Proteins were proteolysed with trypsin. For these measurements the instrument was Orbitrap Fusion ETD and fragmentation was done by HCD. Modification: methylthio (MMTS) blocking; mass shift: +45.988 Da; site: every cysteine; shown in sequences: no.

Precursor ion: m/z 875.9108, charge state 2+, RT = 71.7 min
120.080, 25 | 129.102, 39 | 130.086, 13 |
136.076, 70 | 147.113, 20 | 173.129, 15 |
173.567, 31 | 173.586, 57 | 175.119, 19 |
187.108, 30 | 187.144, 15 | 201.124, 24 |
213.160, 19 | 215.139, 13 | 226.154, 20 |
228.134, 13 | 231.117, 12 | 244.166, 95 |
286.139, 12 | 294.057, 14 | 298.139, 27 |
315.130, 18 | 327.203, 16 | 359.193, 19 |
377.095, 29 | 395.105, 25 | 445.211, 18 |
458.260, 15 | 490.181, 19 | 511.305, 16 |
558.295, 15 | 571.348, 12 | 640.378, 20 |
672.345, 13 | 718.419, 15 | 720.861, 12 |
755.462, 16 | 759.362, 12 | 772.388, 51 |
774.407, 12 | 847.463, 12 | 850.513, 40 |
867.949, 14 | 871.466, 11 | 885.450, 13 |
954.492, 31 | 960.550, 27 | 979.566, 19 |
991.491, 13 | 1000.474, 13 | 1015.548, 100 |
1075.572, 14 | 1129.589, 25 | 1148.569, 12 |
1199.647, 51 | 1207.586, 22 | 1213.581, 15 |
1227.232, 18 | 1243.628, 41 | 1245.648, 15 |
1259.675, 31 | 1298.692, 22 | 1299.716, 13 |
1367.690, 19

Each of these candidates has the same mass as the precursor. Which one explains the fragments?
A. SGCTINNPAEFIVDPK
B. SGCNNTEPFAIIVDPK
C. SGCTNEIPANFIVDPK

Answer: A
Series b and y, matched ions: 12 for A, 7 for B and 8 for C.

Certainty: confident
Fragment annotation: 120.080 (F immonium), 129.102 (y1-H2O), 130.086 (y1-NH3), 147.113 (y1), 226.154 (y2-H2O), 244.166 (y2), 294.057 (b3), 298.139 (int. PAE), 359.193 (y3), 377.095 (b4-H2O), 395.105 (b4), 445.211 (int. PAEF), 458.260 (y4), 490.181 (b5-H2O), 558.295 (int. PAEFI), 571.348 (y5), 718.419 (y6), 847.463 (y7), 1015.548 (y9), 1129.589 (y10), 1243.628 (y11)